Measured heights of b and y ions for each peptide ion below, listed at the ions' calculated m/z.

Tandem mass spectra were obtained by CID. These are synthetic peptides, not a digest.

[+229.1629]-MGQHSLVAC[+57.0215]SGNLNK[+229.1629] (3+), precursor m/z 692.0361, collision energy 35
342.1785(8.0%) = b_4++
359.2265(1.0%) = y_4++
376.2757(42.0%) = y_1+
385.6945(31.0%) = b_5++
418.2321(1.0%) = b_2+
431.2532(2.0%) = y_6++
442.2365(39.0%) = b_6++
490.3187(78.0%) = y_2+
491.7707(100.0%) = b_7++
511.2685(7.0%) = y_7++
527.2892(72.0%) = b_8++
546.2907(13.0%) = b_3+
596.3213(21.0%) = y_9++
603.4027(29.0%) = y_3+
607.3046(33.0%) = b_9++
650.8206(29.0%) = b_10++
652.8633(2.0%) = y_10++
679.3314(14.0%) = b_11++
683.3497(13.0%) = b_4+
717.4457(18.0%) = y_4+
736.3528(39.0%) = b_12++
770.3817(6.0%) = b_5+
774.4671(32.0%) = y_5+
792.8948(81.0%) = b_13++
849.9163(32.0%) = b_14++
857.4489(1.0%) = y_14++
861.4991(27.0%) = y_6+
883.4658(7.0%) = b_6+
982.5342(13.0%) = b_7+
1021.5298(25.0%) = y_7+
1053.5713(10.0%) = b_8+
1092.5669(27.0%) = y_8+
1191.6354(7.0%) = y_9+
1213.6019(3.0%) = b_9+

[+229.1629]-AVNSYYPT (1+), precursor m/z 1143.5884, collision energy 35
400.2757(2.0%) = b_2+
514.3187(5.0%) = b_3+
601.3507(9.0%) = b_4+
764.4140(42.0%) = b_5+
927.4774(100.0%) = b_6+
1024.5302(3.0%) = b_7+

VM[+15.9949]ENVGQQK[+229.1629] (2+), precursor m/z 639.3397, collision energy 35
247.1111(9.0%) = b_2+
376.1537(39.0%) = b_3+
394.7450(1.0%) = y_5++
490.1966(14.0%) = b_4+
504.3343(31.0%) = y_2+
516.2878(9.0%) = y_7++
589.2650(55.0%) = b_5+
589.8055(19.0%) = y_8++
632.3929(7.0%) = y_3+
646.2865(1.0%) = b_6+
689.4144(100.0%) = y_4+
774.3451(9.0%) = b_7+
788.4828(19.0%) = y_5+
902.4036(23.0%) = b_8+
1031.5682(23.0%) = y_7+

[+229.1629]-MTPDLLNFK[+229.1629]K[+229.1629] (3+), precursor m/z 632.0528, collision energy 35
188.6415(1.0%) = y_1++
361.2107(17.0%) = b_1+
367.2704(4.0%) = y_2++
376.2757(14.0%) = y_1+
440.8047(14.0%) = y_3++
462.2584(22.0%) = b_2+
497.8261(25.0%) = y_4++
554.3682(8.0%) = y_5++
559.3112(1.0%) = b_3+
610.9102(100.0%) = y_6++
668.4236(4.0%) = y_7++
674.3381(64.0%) = b_4+
716.9500(37.0%) = y_8++
733.5336(6.0%) = y_2+
759.9413(22.0%) = b_9++
767.4739(29.0%) = y_9++
787.4221(10.0%) = b_5+
880.6021(5.0%) = y_3+
900.5062(8.0%) = b_6+
994.6450(7.0%) = y_4+
1014.5491(6.0%) = b_7+
1107.7290(2.0%) = y_5+
1161.6176(2.0%) = b_8+

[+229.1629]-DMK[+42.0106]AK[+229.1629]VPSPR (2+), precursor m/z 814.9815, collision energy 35
272.1717(2.0%) = y_2+
345.1971(11.0%) = b_1+
359.2037(2.0%) = y_3+
456.2565(17.0%) = y_4+
456.7950(6.0%) = y_6++
476.2376(3.0%) = b_2+
492.3136(2.0%) = y_7++
537.8228(10.0%) = b_5++
555.3250(8.0%) = y_5+
577.3664(5.0%) = y_8++
587.3569(17.0%) = b_6++
635.8833(4.0%) = b_7++
642.8866(100.0%) = y_9++
646.3431(11.0%) = b_3+
679.3994(13.0%) = b_8++
717.3802(9.0%) = b_4+
727.9257(12.0%) = b_9++
912.5828(8.0%) = y_6+
983.6199(14.0%) = y_7+
1074.6382(18.0%) = b_5+
1153.7255(6.0%) = y_8+
1173.7065(17.0%) = b_6+
1270.7594(2.0%) = b_7+
1284.7660(13.0%) = y_9+
1357.7914(4.0%) = b_8+
1454.8441(5.0%) = b_9+

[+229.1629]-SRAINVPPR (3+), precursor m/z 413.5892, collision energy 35
136.5895(10.1%) = y_2++
175.1190(52.5%) = y_1+
185.1159(8.1%) = y_3++
234.6501(1.0%) = y_4++
237.1553(23.2%) = b_2++
272.1717(22.2%) = y_2+
291.6715(5.1%) = y_5++
317.2022(8.1%) = b_1+
329.2159(13.1%) = b_4++
348.2136(7.1%) = y_6++
369.2245(95.0%) = y_3+
383.7321(12.1%) = y_7++
386.2374(73.7%) = b_5++
435.7716(100.0%) = b_6++
461.7827(19.2%) = y_8++
468.2929(33.3%) = y_4+
473.3033(9.1%) = b_2+
484.2979(52.5%) = b_7++
532.8243(46.5%) = b_8++
544.3405(4.0%) = b_3+
582.3358(35.4%) = y_5+
657.4245(2.0%) = b_4+
695.4199(5.1%) = y_6+
766.4570(7.1%) = y_7+
771.4675(4.0%) = b_5+
870.5359(4.0%) = b_6+

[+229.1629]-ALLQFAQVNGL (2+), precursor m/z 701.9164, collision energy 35
301.2073(4.1%) = b_1+
303.1663(16.3%) = y_3+
402.2347(30.6%) = y_4+
414.2914(8.2%) = b_2+
527.3754(18.4%) = b_3+
530.2933(22.4%) = y_5+
601.3304(18.4%) = y_6+
655.4340(42.9%) = b_4+
748.3988(12.2%) = y_7+
802.5024(38.8%) = b_5+
873.5396(69.4%) = b_6+
876.4574(8.2%) = y_8+
989.5414(4.1%) = y_9+
1001.5981(100.0%) = b_7+
1100.6665(81.6%) = b_8+
1102.6255(14.3%) = y_10+

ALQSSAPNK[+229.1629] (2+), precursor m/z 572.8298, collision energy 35
313.1870(2.5%) = b_3+
329.7079(1.3%) = y_4++
376.2757(10.1%) = y_1+
400.2191(2.5%) = b_4+
480.7692(11.4%) = y_7++
487.2511(8.9%) = b_5+
490.3187(6.3%) = y_2+
537.3113(7.6%) = y_8++
558.2882(51.9%) = b_6+
587.3714(100.0%) = y_3+
655.3409(1.3%) = b_7+
658.4086(19.0%) = y_4+
745.4406(5.1%) = y_5+
769.3839(2.5%) = b_8+
832.4726(7.6%) = y_6+

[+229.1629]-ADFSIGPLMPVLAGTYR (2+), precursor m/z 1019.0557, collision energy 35
301.2073(2.0%) = b_1+
416.2343(39.0%) = b_2+
496.2514(4.0%) = y_4+
563.3027(16.0%) = b_3+
567.2885(4.0%) = y_5+
650.3347(40.0%) = b_4+
680.3726(5.0%) = y_6+
763.4188(29.0%) = b_5+
779.4410(1.0%) = y_7+
820.4402(33.0%) = b_6+
876.4938(46.0%) = y_8+
917.4930(3.0%) = b_7+
1007.5342(7.0%) = y_9+
1030.5770(17.0%) = b_8+
1120.6183(3.0%) = y_10+
1161.6176(32.0%) = b_9+
1217.6711(43.0%) = y_11+
1274.6925(100.0%) = y_12+
1357.7388(5.0%) = b_11+
1387.7766(20.0%) = y_13+
1470.8228(4.0%) = b_12+
1474.8086(19.0%) = y_14+
1541.8599(3.0%) = b_13+
1621.8771(34.0%) = y_15+
1736.9041(9.0%) = y_16+
1862.9924(2.0%) = b_16+

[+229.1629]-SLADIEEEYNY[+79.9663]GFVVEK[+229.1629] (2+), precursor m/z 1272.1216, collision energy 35
376.2757(20.0%) = y_1+
430.2863(9.0%) = b_2+
501.3234(16.0%) = b_3+
505.3183(25.0%) = y_2+
604.3867(30.0%) = y_3+
616.3503(100.0%) = b_4+
632.8124(1.0%) = y_8++
703.4551(18.0%) = y_4+
729.4344(32.0%) = b_5+
778.8654(1.0%) = y_10++
843.3867(3.0%) = y_11++
850.5236(11.0%) = y_5+
858.4770(50.0%) = b_6+
907.5450(40.0%) = y_6+
987.5196(47.0%) = b_7+
1021.9635(7.0%) = y_14++
1057.4821(4.0%) = y_15++
1114.0240(3.0%) = y_16++
1116.5623(59.0%) = b_8+
1150.5747(24.0%) = y_7+
1279.6255(11.0%) = b_9+
1393.6685(18.0%) = b_10+
1427.6809(46.0%) = y_9+
1556.7235(11.0%) = y_10+
1636.6981(18.0%) = b_11+
1685.7661(8.0%) = y_11+
1693.7196(6.0%) = b_12+
1814.8087(7.0%) = y_12+
1840.7880(13.0%) = b_13+
1927.8928(39.0%) = y_13+
1939.8564(22.0%) = b_14+